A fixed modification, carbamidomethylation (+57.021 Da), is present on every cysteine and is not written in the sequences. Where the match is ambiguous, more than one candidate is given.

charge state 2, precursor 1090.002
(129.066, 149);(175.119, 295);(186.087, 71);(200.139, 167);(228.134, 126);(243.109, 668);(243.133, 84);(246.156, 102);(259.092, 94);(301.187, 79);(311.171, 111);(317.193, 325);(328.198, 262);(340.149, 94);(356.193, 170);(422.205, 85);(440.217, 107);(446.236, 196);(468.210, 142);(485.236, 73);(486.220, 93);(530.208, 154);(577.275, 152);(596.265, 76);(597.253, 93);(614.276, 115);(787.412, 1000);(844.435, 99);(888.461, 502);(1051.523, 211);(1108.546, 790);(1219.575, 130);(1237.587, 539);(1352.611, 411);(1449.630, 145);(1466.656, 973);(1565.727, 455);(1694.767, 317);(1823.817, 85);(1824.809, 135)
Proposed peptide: GANIEEVNDEGYTPLMEAAR
Assignment confidence: 99%
Modified residues: none
Elemental formula: C91H143N25O35S
Monoisotopic mass: 2177.9899 Da
Bond coverage: 17 of 19
Neutral mass: 2177.989 Da
Peak assignments: 175.119 [y1]; 246.156 [y2]; 317.193 [y3]; 446.236 [y4]; 577.275 [y5]; 787.412 [y7]; 888.461 [y8]; 1051.523 [y9]; 1108.546 [y10]; 1237.587 [y11]; 1352.611 [y12]; 1466.656 [y13]; 1565.727 [y14]; 1694.767 [y15]; 1823.817 [y16]; 129.066 [b2]; 243.109 [b3]; 356.193 [b4]; 485.236 [b5]; 614.276 [b6]; 1219.575 [y11-H2O]; 1449.630 [y13-NH3]; 468.210 [b5-NH3]; 596.265 [b6-H2O]; 597.253 [b6-NH3]; 328.198 [a4]; 186.087 [int. AN]; 200.139 [int. NI-CO]; 228.134 [int. NI]; 243.133 [int. IE]; 259.092 [int. EE]; 486.220 [int. NIEE]; 1824.809 [y16 M+1]

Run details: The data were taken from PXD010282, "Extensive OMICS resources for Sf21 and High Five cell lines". Organisms in this study: Spodoptera frugiperda and Trichoplusia ni. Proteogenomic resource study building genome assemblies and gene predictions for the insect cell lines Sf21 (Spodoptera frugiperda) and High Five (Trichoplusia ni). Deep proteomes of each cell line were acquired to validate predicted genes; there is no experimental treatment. Sample details: strain: Sf21; material: cells; extract: tryptic peptides, high pH reversed-phase prefractionated; method: MaxQuant Andromeda peak list, HCD FTMS. Peptides were produced with trypsin as the protease. Charge deconvolution was applied to those fragments whose charge was readable.